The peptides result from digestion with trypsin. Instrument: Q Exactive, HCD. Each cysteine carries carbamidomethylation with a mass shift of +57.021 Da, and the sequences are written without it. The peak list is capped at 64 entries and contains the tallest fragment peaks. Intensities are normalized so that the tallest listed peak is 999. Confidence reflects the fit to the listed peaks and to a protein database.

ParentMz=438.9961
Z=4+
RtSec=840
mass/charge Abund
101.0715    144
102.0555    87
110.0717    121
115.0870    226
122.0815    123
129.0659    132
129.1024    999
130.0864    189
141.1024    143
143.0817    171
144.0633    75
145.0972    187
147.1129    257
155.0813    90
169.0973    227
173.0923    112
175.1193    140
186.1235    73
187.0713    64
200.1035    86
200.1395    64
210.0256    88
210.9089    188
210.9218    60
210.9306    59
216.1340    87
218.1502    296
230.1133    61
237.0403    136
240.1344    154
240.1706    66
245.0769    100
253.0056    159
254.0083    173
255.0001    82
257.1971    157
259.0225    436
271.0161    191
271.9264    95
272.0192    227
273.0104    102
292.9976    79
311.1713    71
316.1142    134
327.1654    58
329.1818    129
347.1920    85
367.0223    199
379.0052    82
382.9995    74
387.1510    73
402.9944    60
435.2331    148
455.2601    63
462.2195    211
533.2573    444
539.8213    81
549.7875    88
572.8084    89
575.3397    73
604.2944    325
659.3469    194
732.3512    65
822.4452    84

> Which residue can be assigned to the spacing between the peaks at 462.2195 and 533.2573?
Observed difference: 71.0378. Matching residue: alanine (A). Residue mass: 71.0371.

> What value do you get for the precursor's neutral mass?
Mass (neutral) 1751.955 Da, computed as (m/z − 1.00728) × 4.

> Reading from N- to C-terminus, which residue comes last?
Lysine (K).

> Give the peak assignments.
102.0555 [imm. E] | 129.1024 [b2²⁺] | 130.0864 [y1-NH3] | 147.1129 [y1] | 200.1035 [internal AAG] | 200.1395 [y2-H2O] | 218.1502 [y2] | 230.1133 [internal AAS] | 240.1344 [internal PAA] | 240.1706 [b2-NH3] | 257.1971 [b2] | 311.1713 [internal PAAA] | 316.1142 [internal ADE] | 327.1654 [internal PAAS] | 329.1818 [y3-H2O] | 347.1920 [y3] | 387.1510 [internal AADE] | 455.2601 [internal PAASK] | 462.2195 [y4] | 533.2573 [y5] | 539.8213 [b12²⁺] | 575.3397 [b13²⁺] | 604.2944 [y6] | 732.3512 [y8]

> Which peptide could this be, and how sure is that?
KKPAASKPAAAGAAADEAK (prob. 0.99)

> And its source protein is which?
DUF726 domain-containing protein (BOX15_Mlig032375g1, A0A267E9Q7), residues 4 to 22 (other genes whose proteins hold it: 1).

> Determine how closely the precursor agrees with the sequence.
The m/z calculates to 438.9955, so the error is +1.3 ppm.

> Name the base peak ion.
The ion b2²⁺ accounts for m/z 129.1024: the first 2 residues (KK), charge 2+.